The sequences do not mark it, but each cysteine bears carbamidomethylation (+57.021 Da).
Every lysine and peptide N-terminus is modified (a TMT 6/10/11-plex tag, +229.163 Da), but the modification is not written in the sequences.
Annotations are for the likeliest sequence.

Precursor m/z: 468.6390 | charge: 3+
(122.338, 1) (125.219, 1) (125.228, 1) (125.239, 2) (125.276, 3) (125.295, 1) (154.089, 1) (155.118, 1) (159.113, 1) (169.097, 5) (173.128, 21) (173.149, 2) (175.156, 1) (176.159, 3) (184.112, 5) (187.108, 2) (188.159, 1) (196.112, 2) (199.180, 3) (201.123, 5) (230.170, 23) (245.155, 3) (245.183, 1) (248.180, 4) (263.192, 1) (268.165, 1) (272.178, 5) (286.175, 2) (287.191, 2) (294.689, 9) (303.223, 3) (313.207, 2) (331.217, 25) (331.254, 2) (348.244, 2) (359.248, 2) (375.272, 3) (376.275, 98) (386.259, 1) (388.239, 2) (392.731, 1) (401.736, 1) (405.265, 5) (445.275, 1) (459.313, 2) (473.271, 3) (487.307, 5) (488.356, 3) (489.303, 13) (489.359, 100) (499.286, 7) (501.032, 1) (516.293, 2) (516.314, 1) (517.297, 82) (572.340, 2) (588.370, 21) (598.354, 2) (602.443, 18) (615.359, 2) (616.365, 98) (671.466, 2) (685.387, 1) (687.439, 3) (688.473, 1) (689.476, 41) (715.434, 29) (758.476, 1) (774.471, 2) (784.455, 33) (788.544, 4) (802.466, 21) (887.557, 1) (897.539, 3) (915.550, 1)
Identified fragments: y(1) at 376.275, y(2) at 489.359, y(2)^2 at 245.183, y(3) at 602.443, y(4) at 689.476, y(5) at 788.544, b(1) at 331.217, b(2) at 517.297, b(3) at 616.365, b(4) at 715.434, b(5) at 802.466, b(6) at 915.550, y(1)-NH3 at 359.248, y(4)-H2O at 671.466, y(5)-NH3^2 at 386.259, b(2)-H2O at 499.286, b(3)-H2O at 598.354, b(5)-H2O at 784.455, b(6)-H2O at 897.539, a(1) at 303.223, a(2) at 489.303, a(3) at 588.370, a(4) at 687.439, a(5) at 774.471, a(6) at 887.557, int VS-CO at 159.113, int VS-H2O at 169.097, int SL-CO at 173.128, int VS at 187.108, int SL at 201.123, int VVS-H2O at 268.165, int VVS at 286.175, tag ion at 230.170
Rank 1: TWVVSLLK (near certain)
Modified residues: only the fixed ones; Molecular formula: C62[13C]8H116N12[15N]2O15; Error: -0.1 ppm; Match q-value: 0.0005; Protein: Glycine N-methyltransferase (gnmt, A0A8C4ZDK1); Taxon: Gadus morhua; Stretches of unproven order: none

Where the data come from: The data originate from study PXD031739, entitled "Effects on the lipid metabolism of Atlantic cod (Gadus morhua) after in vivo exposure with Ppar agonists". Sampled organism(s): Gadus morhua. Recorded for this sample: material: liver. Enzymatic digestion was performed using trypsin. Acquisition: HCD on Q Exactive.